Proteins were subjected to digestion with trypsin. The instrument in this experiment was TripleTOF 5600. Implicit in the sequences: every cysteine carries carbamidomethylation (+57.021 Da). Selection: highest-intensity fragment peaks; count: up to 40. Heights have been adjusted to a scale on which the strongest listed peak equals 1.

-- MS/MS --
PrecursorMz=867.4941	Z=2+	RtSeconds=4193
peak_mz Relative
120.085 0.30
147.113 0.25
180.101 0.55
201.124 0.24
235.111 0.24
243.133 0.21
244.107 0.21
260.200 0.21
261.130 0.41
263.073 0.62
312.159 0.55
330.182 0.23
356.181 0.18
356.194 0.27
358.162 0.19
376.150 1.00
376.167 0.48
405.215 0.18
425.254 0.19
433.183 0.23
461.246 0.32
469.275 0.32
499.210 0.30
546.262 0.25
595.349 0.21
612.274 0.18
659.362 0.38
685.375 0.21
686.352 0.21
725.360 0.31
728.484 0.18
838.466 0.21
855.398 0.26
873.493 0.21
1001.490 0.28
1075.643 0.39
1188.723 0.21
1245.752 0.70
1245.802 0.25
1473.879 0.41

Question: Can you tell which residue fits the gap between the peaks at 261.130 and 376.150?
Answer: Delta = 115.020; match: aspartate (D) (residue mass 115.027).

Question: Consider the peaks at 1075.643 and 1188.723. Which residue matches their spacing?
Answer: Observed 113.080, residue mass 113.084, matched to leucine or isoleucine (L/I).

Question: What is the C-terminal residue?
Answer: K = lysine.

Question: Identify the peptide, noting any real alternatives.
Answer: LM(+15.99)DIGLSFINQLLLK, probability 0.99

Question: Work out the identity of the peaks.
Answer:
mz,ion
147.113,y1
260.200,y2
261.130,b2
356.194,internal INQ
376.150,b3
405.215,internal GLSF
469.275,internal INQL
546.262,b5
595.349,b6-CH4SO
1075.643,y9
1188.723,y10
1245.752,y11
1473.879,y13

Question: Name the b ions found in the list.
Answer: b2, b3 and b5.

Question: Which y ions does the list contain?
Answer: y1, y2, y9, y10, y11 and y13.

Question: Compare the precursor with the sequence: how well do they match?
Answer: Calculation gives m/z 867.4971, hence an error of -3.5 ppm.

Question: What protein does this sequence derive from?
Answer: Tripartite motif-containing 80 (Trim80, Q3V061), residues 404 to 418.